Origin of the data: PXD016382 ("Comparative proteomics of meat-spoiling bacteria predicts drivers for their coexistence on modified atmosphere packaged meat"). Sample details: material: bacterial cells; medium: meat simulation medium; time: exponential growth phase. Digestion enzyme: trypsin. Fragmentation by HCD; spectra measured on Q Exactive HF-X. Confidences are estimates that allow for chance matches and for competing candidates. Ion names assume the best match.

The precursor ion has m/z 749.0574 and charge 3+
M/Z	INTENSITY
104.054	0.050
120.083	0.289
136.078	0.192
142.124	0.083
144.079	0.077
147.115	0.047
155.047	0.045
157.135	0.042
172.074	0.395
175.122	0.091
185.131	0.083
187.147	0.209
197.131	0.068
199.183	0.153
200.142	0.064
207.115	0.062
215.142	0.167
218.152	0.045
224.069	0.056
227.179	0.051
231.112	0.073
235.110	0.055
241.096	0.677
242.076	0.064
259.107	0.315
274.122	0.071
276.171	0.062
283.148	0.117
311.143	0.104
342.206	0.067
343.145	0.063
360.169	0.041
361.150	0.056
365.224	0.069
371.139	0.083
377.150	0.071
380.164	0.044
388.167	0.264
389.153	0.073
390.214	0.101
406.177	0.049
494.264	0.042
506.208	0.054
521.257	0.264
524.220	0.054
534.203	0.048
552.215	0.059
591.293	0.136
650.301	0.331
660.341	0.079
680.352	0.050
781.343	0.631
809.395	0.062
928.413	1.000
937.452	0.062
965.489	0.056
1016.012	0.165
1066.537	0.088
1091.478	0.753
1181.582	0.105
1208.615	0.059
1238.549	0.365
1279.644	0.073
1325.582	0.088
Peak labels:
147.115	y1 +K
218.152	y2 +A
365.224	y3 +F
494.264	y4 +E
680.352	y5 +W
809.395	y6 +E
937.452	y7 +Q
1208.615	y10 +SAL
1279.644	y11 +A
965.489	y17²⁺
1016.012	y18²⁺ +T
1066.537	y19²⁺ +T
215.142	b2 +IT
200.142	y2-H2O
197.131	b2-H2O
187.147	a2
120.083	F immonium
Top candidate: ITTSGQQHLASALQEWEFAK
How sure: 99%
PTMs: none; Molecular formula: C100H153N27O32; Precursor mass error: +14.6 ppm; Intensity explained: 17%; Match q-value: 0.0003; Source protein: PadR family transcriptional regulator (C122C_0668, A0A9Q3XSP7); Protein positions: 80-99; Species: Leuconostoc gasicomitatum; Residues the ladder does not order: S4-L9, S11-L13
Apparently also in the isolation window: NGSFYFMEMNTR [z=2] - b2 172.074, y1 175.122, b3 259.107, y2 276.171, y3 390.214, b4 406.177, y4 521.257, y5 650.301, y6 781.343, y7 928.413, y8 1091.478, y9 1238.549, y10 1325.582